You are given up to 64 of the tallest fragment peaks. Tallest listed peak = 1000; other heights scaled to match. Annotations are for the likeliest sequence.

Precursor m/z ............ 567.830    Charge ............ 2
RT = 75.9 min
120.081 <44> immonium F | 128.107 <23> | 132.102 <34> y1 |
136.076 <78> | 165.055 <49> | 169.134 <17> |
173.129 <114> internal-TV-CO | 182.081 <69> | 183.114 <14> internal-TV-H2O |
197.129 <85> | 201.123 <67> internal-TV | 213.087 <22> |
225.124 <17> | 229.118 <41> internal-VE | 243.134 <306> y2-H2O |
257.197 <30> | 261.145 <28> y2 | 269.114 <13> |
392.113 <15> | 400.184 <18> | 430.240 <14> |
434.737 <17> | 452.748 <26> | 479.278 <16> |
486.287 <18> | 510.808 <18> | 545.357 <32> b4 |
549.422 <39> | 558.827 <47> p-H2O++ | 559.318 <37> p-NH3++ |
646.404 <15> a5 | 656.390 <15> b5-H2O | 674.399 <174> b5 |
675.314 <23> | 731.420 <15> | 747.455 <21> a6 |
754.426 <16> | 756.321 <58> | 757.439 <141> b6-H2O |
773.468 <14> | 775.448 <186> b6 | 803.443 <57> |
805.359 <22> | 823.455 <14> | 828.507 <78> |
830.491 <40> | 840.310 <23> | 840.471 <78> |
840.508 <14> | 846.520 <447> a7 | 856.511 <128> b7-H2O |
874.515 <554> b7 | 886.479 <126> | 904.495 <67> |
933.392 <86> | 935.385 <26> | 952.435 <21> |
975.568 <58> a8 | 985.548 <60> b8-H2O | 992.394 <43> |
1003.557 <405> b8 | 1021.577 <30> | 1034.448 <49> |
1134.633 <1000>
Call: RKFLETVEL
Reliability: very high, 99%
Molecular formula: C52H87N13O15
Calculated monoisotopic mass: 1133.6445 Da
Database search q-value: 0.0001
Source protein: Large ribosomal subunit protein uL1 (RPL10A, P62906)
Residues: 26-34
Taxon: Homo sapiens
Neutral mass: 1133.645 Da
Stretches of unproven order: R1-L4

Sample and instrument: The analysed material came from Homo sapiens. The sample: material: primary tumor tissue (colon); clinical group: colorectal adenocarcinoma; extract: HLA class I peptides (W6/32 immunoprecipitation). Data were acquired on peptides that had not been treated with a protease. For these measurements the instrument was Orbitrap Ascend.